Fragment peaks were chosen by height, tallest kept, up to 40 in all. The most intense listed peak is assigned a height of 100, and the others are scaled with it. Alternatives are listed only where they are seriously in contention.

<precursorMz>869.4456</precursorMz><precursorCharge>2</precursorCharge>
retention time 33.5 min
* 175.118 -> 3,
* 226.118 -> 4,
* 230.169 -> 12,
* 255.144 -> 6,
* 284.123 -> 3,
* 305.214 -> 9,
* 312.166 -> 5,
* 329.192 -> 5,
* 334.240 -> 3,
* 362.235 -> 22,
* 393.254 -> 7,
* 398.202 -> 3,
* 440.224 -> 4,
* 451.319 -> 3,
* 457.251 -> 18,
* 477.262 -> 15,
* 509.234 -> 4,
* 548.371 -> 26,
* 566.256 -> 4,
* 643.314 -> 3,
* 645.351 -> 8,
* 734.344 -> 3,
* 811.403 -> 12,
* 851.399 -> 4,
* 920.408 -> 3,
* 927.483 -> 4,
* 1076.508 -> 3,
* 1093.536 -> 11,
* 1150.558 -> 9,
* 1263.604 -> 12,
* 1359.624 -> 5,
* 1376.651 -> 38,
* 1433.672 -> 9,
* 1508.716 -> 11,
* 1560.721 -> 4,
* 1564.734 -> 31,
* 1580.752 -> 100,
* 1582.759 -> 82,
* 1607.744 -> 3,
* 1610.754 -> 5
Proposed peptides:
1) [TMTpro]-GP[Oxidation]P[Oxidation]GPQGPAGEQGPR [probable, 90%]
Elemental formula: C67[13C]7H117N21[15N]2O25; Share of listed intensity explained: 39%; Bond coverage: 9 of 14; Protein match: Collagen alpha-1(II) chain (Col2a1, P28481); Residues: 119-133; Organism: Mus musculus; Measured neutral mass: 1736.877 Da
Fragment ions:
* 175.118 = y1
* 329.192 = y3
* 457.251 = y4
* 643.314 = y6
* 811.403 = y8
* 1093.536 = y11
* 1150.558 = y12
* 1263.604 = y13
* 1376.651 = y14
* 362.235 = b1
* 645.351 = b4
* 927.483 = b7
* 255.144 = y2-17
* 312.166 = y3-17
* 440.224 = y4-17
* 851.399 = y9-17
* 1076.508 = y11-17
* 1359.624 = y14-17
* 334.240 = a1
* 226.118 = GPA internal
* 284.123 = P[Oxidation]P[Oxidation]G internal
* 509.234 = P[Oxidation]P[Oxidation]GPQ internal
* 566.256 = P[Oxidation]P[Oxidation]GPQG internal
* 305.214 = tag ion

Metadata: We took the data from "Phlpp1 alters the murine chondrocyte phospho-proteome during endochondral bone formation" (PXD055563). The specimen is from Mus musculus. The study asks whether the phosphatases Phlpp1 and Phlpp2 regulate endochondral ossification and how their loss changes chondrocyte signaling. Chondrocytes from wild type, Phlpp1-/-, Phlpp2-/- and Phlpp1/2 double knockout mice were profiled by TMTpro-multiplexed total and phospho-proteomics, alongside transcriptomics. Conditions of this sample: material: chondrocytes; extract: total protein (unenriched); fraction: 02. Proteins were cut into peptides with trypsin. Acquisition was done on Orbitrap Fusion Lumos.